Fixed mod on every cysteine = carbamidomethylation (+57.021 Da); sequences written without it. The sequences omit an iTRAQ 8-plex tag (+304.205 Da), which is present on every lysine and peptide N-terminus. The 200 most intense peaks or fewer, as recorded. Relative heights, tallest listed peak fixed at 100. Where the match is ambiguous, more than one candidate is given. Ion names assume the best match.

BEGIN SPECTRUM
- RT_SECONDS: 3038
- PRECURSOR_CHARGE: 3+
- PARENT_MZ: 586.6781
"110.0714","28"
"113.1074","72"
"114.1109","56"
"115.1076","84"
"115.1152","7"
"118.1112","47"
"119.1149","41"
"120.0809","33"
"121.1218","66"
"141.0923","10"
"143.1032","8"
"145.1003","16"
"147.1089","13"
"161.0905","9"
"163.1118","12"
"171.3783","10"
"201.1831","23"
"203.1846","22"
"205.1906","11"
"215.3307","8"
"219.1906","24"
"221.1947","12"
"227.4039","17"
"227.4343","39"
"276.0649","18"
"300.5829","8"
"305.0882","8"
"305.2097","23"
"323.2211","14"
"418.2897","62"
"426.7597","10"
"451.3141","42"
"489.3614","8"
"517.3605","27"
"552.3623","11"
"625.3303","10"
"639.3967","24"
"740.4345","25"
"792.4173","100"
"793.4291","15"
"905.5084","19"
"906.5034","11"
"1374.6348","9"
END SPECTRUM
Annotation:
451.3141  y(1) +K
552.3623  y(2) +T
639.3967  y(3) +S
740.4345  y(4) +T
418.2897  b(1) +L
517.3605  b(2) +V
792.4173  b(4) +CD
905.5084  b(5) +L
489.3614  a(2)
276.0649  int(CD)
305.2097  tag ion
113.1074  reporter ion
114.1109  reporter ion
115.1076  reporter ion
115.1152  reporter ion
118.1112  reporter ion
119.1149  reporter ion
121.1218  reporter ion
Sequences that fit:
#1 LVCDLITSTK	99%
Formula: C63[13C]14H136N18[15N]2O23S
Calculated mass: 1757.0218 Da
Precursor error: -5.3 ppm
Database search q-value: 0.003
Precursor neutral mass: 1757.012 Da
Order not fixed by the main ion series: C3-D4

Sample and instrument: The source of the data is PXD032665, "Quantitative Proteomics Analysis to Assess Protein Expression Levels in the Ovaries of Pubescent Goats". Species sampled: Capra hircus. Conditions of this sample: strain: Anhui white goat; material: ovary; itraq mix: prepubertal and pubertal ovaries. The protein sample was treated with trypsin for digestion. The measurements were made on Q Exactive HF.